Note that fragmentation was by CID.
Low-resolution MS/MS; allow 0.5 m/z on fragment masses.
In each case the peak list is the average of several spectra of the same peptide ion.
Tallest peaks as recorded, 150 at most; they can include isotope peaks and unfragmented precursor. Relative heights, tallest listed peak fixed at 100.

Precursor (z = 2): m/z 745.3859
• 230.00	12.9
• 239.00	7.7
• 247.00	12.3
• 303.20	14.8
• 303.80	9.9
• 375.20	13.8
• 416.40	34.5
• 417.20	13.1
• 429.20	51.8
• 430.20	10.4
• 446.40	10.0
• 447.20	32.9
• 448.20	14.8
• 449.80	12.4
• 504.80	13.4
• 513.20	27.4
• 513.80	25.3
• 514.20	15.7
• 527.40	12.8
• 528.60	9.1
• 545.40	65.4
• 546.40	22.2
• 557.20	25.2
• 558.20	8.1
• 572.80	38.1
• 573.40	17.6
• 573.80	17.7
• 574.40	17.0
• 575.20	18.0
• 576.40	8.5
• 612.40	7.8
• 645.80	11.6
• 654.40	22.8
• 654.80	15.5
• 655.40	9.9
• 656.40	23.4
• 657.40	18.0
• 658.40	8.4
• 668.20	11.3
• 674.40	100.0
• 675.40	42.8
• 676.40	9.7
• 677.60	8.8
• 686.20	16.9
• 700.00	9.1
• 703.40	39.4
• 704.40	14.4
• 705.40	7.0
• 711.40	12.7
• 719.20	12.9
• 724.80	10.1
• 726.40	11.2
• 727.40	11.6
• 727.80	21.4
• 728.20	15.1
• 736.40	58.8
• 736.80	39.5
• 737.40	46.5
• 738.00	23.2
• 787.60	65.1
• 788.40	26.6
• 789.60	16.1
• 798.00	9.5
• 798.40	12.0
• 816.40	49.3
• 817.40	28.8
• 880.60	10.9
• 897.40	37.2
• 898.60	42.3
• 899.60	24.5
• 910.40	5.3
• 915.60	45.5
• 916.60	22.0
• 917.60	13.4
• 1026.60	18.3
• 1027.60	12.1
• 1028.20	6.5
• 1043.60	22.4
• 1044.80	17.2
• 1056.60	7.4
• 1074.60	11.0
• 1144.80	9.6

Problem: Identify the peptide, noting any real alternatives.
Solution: Q[Gln->pyro-Glu]AYTQQIEELKR
Confidence in the match: near certain, 99%

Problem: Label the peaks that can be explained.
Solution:
y2 303.20
y3 416.40
y3 isotope 417.20
b4-H2O 429.20
b4 447.20
y4-H2O 527.40
y4 545.40
y4 isotope 546.40
b5-H2O 557.20
y9++ 572.80
b5 575.20
y10++ 654.40
y5-H2O 656.40
y5 674.40
y5 isotope 675.40
b6 703.40
b6 isotope 704.40
precursor-H2O++ 736.40
y6 787.60
y6 isotope 788.40
b7-H2O 798.40
b7 816.40
b7 isotope 817.40
y7-NH3 898.60
y7-NH3 isotope 899.60
y7 915.60
y7 isotope 916.60
y8-NH3 1026.60
y8-NH3 isotope 1027.60
y8 1043.60
b9-H2O 1056.60
b9 1074.60
y9 1144.80

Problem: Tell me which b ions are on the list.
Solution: b4, b5, b6, b7 and b9.